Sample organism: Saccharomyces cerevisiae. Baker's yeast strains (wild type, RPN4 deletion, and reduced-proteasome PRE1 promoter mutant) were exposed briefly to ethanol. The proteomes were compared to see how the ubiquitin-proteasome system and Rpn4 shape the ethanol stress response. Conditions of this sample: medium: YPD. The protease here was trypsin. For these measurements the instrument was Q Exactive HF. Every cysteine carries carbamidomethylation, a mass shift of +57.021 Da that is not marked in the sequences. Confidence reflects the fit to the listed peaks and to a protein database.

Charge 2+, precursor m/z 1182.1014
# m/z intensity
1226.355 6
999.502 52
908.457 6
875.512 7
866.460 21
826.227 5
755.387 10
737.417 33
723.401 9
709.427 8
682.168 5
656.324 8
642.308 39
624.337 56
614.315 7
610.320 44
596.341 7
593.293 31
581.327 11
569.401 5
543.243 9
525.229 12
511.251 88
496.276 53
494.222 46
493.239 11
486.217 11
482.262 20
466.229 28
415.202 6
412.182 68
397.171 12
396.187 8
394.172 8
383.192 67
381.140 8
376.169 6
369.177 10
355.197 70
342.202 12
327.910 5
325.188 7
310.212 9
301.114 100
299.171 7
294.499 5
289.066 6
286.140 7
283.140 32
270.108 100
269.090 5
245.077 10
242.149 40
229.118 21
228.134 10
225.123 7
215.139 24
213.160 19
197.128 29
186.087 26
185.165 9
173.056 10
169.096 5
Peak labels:
  173.056 b2
  245.077 y2-H2O
  301.114 b3
  376.169 y3
  396.187 b4-H2O
  397.171 b4-NH3
  486.217 y4-H2O
  614.315 a6
  642.308 b6
  755.387 b7
  999.502 y9
First choice: DGQLVEIPANEVVPGDILQLED (30%) / another sequence or form (70%)